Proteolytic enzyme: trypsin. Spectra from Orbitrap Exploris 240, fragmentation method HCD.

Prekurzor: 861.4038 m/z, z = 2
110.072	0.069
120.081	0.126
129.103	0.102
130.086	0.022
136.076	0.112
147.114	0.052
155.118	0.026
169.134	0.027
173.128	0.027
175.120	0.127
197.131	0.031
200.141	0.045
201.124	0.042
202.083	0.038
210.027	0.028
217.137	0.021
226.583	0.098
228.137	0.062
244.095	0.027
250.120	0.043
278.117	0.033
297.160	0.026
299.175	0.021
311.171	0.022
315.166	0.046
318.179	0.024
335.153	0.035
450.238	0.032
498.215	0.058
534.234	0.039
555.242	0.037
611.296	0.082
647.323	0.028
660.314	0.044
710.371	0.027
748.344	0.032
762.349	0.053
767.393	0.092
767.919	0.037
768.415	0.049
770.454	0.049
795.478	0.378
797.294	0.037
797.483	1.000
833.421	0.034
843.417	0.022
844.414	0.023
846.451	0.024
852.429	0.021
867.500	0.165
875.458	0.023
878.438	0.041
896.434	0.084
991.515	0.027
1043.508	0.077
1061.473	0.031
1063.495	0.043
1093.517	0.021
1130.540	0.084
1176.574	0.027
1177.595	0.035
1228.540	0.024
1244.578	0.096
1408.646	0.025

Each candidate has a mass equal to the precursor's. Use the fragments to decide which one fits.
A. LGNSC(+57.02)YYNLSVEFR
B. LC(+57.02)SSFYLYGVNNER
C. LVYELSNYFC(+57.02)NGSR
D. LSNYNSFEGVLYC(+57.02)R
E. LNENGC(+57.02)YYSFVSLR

Option D. b and y ions matched in the spectrum: 1 for A, 1 for B, 1 for C, 12 for D and 2 for E.

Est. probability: 99%
Assignments: F immonium (120.081), Y immonium (136.076), a2 (173.128), y1 (175.120), b2 (201.124), b3-H2O (297.160), b3 (315.166), y2 (335.153), y3 (498.215), y4 (611.296), y5 (710.371), y6 (767.393), y7-H2O (878.438), y7 (896.434), y8 (1043.508), b10-H2O (1093.517), y9 (1130.540), y10 (1244.578)